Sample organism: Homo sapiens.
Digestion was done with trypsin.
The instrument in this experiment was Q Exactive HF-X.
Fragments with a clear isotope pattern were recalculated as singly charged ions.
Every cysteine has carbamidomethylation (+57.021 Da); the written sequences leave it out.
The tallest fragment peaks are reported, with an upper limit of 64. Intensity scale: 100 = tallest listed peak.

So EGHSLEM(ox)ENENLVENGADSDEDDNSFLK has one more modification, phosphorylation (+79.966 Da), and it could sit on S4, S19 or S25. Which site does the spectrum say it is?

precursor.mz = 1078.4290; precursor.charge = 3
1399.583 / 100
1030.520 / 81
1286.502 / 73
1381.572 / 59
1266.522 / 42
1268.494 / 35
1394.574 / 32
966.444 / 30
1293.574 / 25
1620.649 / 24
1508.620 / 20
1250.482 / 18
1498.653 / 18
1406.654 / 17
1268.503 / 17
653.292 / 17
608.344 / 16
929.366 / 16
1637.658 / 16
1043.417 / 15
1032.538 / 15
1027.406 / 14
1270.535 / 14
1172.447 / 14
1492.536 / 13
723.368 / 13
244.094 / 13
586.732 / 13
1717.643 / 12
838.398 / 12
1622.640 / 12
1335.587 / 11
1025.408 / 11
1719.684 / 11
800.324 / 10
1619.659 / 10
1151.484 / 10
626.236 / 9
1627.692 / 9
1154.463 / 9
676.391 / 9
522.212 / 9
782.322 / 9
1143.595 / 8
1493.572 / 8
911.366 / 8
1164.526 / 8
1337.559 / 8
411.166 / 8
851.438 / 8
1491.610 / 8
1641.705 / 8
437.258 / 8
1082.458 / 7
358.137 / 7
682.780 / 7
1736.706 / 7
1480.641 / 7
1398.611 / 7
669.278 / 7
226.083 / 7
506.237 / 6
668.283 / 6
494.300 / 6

Take y5 at 608.344, y6 at 723.368 and y7 at 838.398: this evidence fits S19 and not S25. The ion evidence from b11 at 1286.502, b12 at 1399.583 and b13 at 1498.653 matches a modified S19 and not a modification on S4. It is on S19, making the peptide EGHSLEM(ox)ENENLVENGADS(ph)DEDDNSFLK.

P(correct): 99%
Assigned peaks:
EN-H2O internal: 226.083
EN internal: 244.094
NEN internal: 358.137
b4: 411.166
y4: 494.300
b5-H2O: 506.237
b9^2: 522.212
b10^2: 586.732
y5: 608.344
b6: 653.292
y12-H3PO4^2: 669.278
y6: 723.368
b7-H2O: 782.322
b7: 800.324
y7: 838.398
b8-H2O: 911.366
b8: 929.366
b9-H2O: 1025.408
b9: 1043.417
y9: 1082.458
y10-H3PO4: 1151.484
b10-H2O: 1154.463
b10: 1172.447
y11-H3PO4: 1266.522
b11-H2O: 1268.494
b11: 1286.502
b12-CH4SO: 1335.587
y12-H3PO4: 1337.559
b12-H2O: 1381.572
y13-H3PO4: 1394.574
b12: 1399.583
b13-H2O: 1480.641
y13: 1492.536
b13: 1498.653
y14-H3PO4: 1508.620
b14: 1627.692
y15-H3PO4: 1637.658
y15-H2O: 1717.643
y16-H3PO4: 1736.706